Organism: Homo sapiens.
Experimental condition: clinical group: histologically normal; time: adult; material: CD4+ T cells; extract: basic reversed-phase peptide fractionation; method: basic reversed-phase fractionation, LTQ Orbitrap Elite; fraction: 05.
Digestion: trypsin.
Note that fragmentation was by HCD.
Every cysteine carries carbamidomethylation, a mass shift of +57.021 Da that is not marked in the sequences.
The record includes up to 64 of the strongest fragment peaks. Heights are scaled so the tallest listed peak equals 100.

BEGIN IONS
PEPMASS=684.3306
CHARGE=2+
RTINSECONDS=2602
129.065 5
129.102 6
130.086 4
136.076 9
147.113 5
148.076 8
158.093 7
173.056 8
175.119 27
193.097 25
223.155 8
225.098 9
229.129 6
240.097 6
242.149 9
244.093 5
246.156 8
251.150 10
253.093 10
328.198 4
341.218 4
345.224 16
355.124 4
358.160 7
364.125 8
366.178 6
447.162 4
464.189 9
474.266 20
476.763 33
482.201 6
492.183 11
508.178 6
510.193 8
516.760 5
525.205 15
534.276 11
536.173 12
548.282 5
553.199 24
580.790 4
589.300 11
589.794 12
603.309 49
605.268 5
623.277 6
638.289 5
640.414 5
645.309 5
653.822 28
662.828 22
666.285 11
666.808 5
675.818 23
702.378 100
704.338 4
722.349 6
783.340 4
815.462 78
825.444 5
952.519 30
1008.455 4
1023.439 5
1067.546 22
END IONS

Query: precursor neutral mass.
1366.647 Da, where the mass equals 2 times (m/z − 1.00728).

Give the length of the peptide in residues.
11 residues in total.

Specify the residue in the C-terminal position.
That is arginine (R).

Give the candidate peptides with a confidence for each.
{"[+43.0058]-EQDHLVEEVAR": "99%"}

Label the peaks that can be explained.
{"158.093": "y1-NH3", "173.056": "b1", "175.119": "y1", "223.155": "internal HL-CO", "225.098": "internal DH-CO", "229.129": "y2-NH3", "244.093": "internal QD", "246.156": "y2", "251.150": "internal HL", "253.093": "internal DH", "328.198": "y3-NH3", "345.224": "y3", "358.160": "internal VEE", "366.178": "internal DHL", "474.266": "y4", "476.763": "y8 2+", "525.205": "a4", "534.276": "y9 2+", "536.173": "b4-NH3", "553.199": "b4", "589.300": "y10-H2O 2+", "589.794": "y10-NH3 2+", "603.309": "y5", "638.289": "a5", "666.285": "b5", "675.818": "p-NH3 2+", "702.378": "y6", "815.462": "y7", "952.519": "y8", "1023.439": "b8", "1067.546": "y9"}

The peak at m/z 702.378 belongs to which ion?
The annotation at m/z 702.378 is y6, which stands for the last 6 residues (VEEVAR), charge 1+.